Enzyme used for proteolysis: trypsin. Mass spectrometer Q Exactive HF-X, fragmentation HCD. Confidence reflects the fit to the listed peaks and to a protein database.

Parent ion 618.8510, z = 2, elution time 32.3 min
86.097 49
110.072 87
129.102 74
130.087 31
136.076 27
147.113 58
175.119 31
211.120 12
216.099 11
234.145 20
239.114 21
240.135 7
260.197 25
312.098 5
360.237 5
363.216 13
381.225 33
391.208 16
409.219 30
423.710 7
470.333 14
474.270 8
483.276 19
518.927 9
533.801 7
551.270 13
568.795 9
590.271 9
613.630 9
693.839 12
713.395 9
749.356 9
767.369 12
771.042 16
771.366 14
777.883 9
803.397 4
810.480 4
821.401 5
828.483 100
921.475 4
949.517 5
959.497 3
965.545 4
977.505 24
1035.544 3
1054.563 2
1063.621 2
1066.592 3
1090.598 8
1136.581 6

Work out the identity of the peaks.
| m/z | ion |
|---|---|
| 86.10 | imm. L/I |
| 110.07 | imm. H |
| 129.10 | y1-H2O |
| 130.09 | y1-NH3 |
| 147.11 | y1 |
| 211.12 | int TH-CO |
| 239.11 | int TH |
| 260.20 | y2 |
| 381.23 | a4 |
| 391.21 | b4-H2O |
| 409.22 | b4 |
| 423.71 | b9-H2O²⁺ |
| 470.33 | y4 |
| 474.27 | y9-H2O²⁺ |
| 483.28 | y9²⁺ |
| 533.80 | y10²⁺ |
| 749.36 | b8-H2O |
| 767.37 | b8 |
| 810.48 | y8-H2O |
| 828.48 | y8 |
| 949.52 | a10 |
| 959.50 | b10-H2O |
| 965.55 | y9 |
| 977.51 | b10 |
| 1066.59 | y10 |
| 1090.60 | b11 |

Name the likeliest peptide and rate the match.
GLTHPSSSPLLK (0.99)

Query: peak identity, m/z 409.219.
The peak at m/z 409.219 is b4: the first 4 residues (GLTH), charge 1+.

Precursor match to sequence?
Theory gives m/z 618.8510; the error is then 0.0 ppm.

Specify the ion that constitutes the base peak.
m/z 828.483 = y8; the last 8 residues (PSSSPLLK), charge 1+.